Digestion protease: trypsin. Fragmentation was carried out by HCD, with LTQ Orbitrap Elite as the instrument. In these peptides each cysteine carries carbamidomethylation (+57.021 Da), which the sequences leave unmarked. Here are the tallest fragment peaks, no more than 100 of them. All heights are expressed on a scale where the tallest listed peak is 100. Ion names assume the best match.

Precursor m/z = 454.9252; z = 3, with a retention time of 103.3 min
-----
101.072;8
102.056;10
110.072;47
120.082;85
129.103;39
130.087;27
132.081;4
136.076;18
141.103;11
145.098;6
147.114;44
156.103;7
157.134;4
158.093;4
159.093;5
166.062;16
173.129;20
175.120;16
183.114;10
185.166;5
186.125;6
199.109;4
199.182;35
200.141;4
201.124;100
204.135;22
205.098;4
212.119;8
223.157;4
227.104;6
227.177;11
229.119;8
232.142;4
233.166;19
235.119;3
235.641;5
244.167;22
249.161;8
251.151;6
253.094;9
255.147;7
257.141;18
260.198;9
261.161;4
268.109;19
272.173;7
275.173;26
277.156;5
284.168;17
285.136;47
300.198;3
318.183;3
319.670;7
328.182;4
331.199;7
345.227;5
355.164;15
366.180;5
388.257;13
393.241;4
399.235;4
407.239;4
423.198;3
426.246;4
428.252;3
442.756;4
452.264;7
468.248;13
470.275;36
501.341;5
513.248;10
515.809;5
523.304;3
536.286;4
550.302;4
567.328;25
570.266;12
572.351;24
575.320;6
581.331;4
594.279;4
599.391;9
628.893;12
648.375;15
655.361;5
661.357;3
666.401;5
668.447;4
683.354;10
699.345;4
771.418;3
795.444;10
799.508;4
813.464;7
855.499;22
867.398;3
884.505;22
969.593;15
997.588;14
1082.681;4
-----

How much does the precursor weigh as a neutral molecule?
Computed: 1361.754 Da. Method: (m/z − 1.00728) × 3.

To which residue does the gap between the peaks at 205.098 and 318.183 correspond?
Gap: 113.085 | Match: leucine or isoleucine (L/I) | Residue mass: 113.084

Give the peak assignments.
120.082: immonium F, 110.072: immonium H, 470.275: y4, 567.328: y5, 284.168: y5^2, 175.120: y1, 570.266: b5, 683.354: b6, 452.264: y4-H2O, 255.147: y2-NH3, 272.173: y2, 655.361: a6, 366.180: int(IHD), 235.641: y4^2, 205.098: b2, 158.093: y1-NH3, 550.302: y5-NH3, 318.183: b3, 423.198: int(GIHD)

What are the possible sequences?
FGIHDLLPPTPR - 0.99

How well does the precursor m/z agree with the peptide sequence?
The theoretical m/z is 454.9225, which gives an error of +6.0 ppm.